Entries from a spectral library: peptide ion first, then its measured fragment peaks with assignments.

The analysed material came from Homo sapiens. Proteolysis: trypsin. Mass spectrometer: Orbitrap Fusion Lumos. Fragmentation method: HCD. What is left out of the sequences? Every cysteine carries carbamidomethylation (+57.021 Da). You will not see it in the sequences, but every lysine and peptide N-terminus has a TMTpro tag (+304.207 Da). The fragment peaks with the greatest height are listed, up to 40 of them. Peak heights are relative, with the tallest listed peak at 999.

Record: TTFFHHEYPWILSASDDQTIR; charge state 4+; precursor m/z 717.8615
159.091	55	imm W
175.119	111	y_1
256.144	77	internal-PW-28
284.139	107	internal-PW
451.320	108	?
469.756	86	b_5^2+
478.732	54	?
487.737	60	?
517.308	230	y_4
524.288	93	?
538.285	200	b_6^2+
541.607	62	?
564.404	58	?
588.810	86	?
602.806	774	b_7^2+
624.294	53	?
632.335	233	y_5
654.378	69	b_3
670.341	186	?
675.333	58	b_8-18^2+
684.338	999	b_8^2+
732.865	227	b_9^2+
736.362	64	?
747.362	160	y_6
801.445	173	b_4
803.912	82	?
811.906	280	?
825.904	305	b_10^2+
834.393	449	y_7
868.448	75	?
882.445	92	b_11^2+
905.430	280	y_8
910.509	80	a_5
938.504	320	b_5
974.452	77	y_9-18
992.462	564	y_9
1087.535	55	y_10-18
1105.545	275	y_10
1204.605	80	b_7
1367.667	67	b_8
ID confidence: 99%

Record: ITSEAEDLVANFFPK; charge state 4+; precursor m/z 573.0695
120.080	450	imm F
186.087	49	internal-AN
199.071	28	?
201.086	40	internal-EA
229.118	25	internal-DL
234.123	25	?
245.076	44	internal-ED
274.690	227	y_2^2+
285.155	32	internal-VAN
305.214	37	cleaved tag
316.113	75	internal-AED
333.155	58	internal-ANF
359.208	38	?
368.214	27	?
388.287	29	?
403.732	88	?
418.298	121	b_1
451.319	188	y_1
468.253	67	?
519.346	108	b_2
525.766	90	?
547.369	80	?
548.372	999	y_2
582.308	78	?
588.367	94	b_3-18
606.377	103	b_3
631.842	25	?
695.440	86	y_3
707.425	31	a_4
717.409	35	b_4-18
734.418	30	?
735.419	346	b_4
768.407	32	?
797.916	53	?
806.456	171	b_5
935.499	47	b_6
1032.515	37	b_7-18
1049.522	28	?
1050.525	371	b_7
1163.608	95	b_8
ID confidence: 99%

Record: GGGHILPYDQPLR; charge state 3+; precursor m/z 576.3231
175.119	61	y_1
233.128	44	internal-PY-28
261.123	22	internal-PY
292.673	42	?
293.175	569	?
306.671	73	?
307.172	966	b_4^2+
349.717	71	?
363.714	123	b_5^2+
368.229	65	y_3-17
376.150	45	internal-PYD
385.255	67	y_3
393.176	22	?
419.257	23	b_2
436.284	21	?
444.732	72	y_7^2+
451.320	31	?
475.276	40	?
476.279	466	b_3
495.303	64	y_4-18
496.287	60	y_4-17
504.208	45	internal-PYDQ
513.314	314	y_4
546.295	21	?
585.342	115	a_4
612.335	44	?
613.337	503	b_4
628.340	88	y_5
698.426	24	a_5
726.422	56	b_5
782.944	35	?
783.444	42	?
785.448	21	?
785.951	27	?
791.403	121	y_6
839.505	27	b_6
871.430	54	y_7-17
888.455	999	y_7
1001.539	258	y_8
1114.623	60	y_9
ID confidence: 99%

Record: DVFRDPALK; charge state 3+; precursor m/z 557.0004
230.170	146	?
305.215	85	cleaved tag
411.744	126	b_4^2+
420.242	301	b_1
433.265	215	?
451.321	375	y_1
469.257	836	b_5^2+
518.272	113	internal-VFRD
519.310	200	b_2
564.405	240	y_2
609.844	99	b_8^2+
618.850	202	?
625.383	463	y_8^2+
635.442	109	y_3
666.379	99	b_3
720.419	135	?
732.494	668	y_4
745.921	119	?
748.929	86	?
753.936	332	?
754.433	999	?
756.437	725	?
757.440	883	?
776.371	113	?
780.380	91	?
782.388	109	?
840.491	86	?
920.480	301	b_5-17
937.507	221	b_5
1089.622	86	?
1094.640	89	?
1344.726	150	?
1346.720	503	?
1348.718	442	?
1350.722	173	?
1352.740	167	?
1354.740	353	?
1356.747	314	?
1358.756	420	?
1360.755	285	?
ID confidence: 99%